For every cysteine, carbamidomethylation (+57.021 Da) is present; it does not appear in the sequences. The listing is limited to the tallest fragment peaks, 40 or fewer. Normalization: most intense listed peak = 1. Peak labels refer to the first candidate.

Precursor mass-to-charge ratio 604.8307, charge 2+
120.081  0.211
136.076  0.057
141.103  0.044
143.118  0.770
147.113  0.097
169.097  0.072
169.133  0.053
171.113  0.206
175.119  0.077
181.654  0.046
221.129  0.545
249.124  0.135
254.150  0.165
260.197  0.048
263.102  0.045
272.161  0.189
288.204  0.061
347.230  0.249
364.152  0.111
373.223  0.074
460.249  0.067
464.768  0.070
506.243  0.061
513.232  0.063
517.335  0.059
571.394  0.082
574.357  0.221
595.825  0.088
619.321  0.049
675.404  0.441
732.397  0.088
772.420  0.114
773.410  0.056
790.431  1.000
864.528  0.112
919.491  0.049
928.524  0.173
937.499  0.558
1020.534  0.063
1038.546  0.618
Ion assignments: 147.113: y1 +K, 260.197: y2 +I, 347.230: y3 +S, 517.335: y5 +GI, 574.357: y6 +G, 675.404: y7 +T, 790.431: y8 +D, 937.499: y9 +F, 1038.546: y10 +T, 171.113: b2 +GI, 272.161: b3 +T, 772.420: y8-H2O, 773.410: y8-NH3, 919.491: y9-H2O, 460.249: y9-H2O 2+, 1020.534: y10-H2O, 254.150: b3-H2O, 143.118: a2, 595.825: p-H2O 2+, 221.129: int. TF-CO, 249.124: int. TF, 263.102: int. FD, 364.152: int. TFD, 120.081: F immonium
Peptide: GITFDTGGISIK (99%)
Chemical formula: C54H89N13O18
Mass error: +1.6 ppm
Intensity explained: 84%
Cleavages seen: 9 of 11
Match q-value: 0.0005
Taxon: Mycobacterium tuberculosis
Observed mass: 1207.647 Da
Residues the ladder does not order: G1-I2, G8-I9

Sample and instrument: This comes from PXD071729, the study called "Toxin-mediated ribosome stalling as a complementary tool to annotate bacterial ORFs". Organism: Mycobacterium tuberculosis H37Rv. Proteolysis was carried out with trypsin. Analysis was carried out on Orbitrap Eclipse.